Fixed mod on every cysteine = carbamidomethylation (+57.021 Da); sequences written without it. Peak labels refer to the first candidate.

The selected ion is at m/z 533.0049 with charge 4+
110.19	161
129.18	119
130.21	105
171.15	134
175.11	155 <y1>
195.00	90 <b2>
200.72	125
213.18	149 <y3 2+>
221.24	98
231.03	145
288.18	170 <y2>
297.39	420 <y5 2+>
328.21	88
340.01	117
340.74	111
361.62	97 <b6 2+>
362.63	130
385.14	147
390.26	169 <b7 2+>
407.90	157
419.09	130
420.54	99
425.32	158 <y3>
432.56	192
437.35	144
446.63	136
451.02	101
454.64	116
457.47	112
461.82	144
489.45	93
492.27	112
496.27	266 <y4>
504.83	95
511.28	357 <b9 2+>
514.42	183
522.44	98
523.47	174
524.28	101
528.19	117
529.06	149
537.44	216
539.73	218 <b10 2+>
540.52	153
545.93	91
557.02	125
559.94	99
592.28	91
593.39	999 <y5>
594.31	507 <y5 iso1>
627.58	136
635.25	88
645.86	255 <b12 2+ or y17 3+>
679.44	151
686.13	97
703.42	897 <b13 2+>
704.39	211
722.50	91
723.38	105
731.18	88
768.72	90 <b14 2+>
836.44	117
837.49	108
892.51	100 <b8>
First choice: HGQYVHGIEGPDDMPAHIR
Probability: 0.99
Matched intensity: 46%
Bond coverage: 12 of 18
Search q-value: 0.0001
Protein's organism: Methylorubrum extorquens
Stretches of unproven order: H1-G2, Q3-H6, P11-D13

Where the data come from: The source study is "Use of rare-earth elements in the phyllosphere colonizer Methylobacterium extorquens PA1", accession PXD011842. Sample origin: Methylorubrum extorquens PA1. Sample details: strain: PA1; material: bacterial cells; setting: in planta (Arabidopsis thaliana phyllosphere). Peptides were produced with trypsin as the protease. Note that the data were acquired on Orbitrap Fusion with HCD fragmentation. Fragment m/z values are accurate only to about 0.5.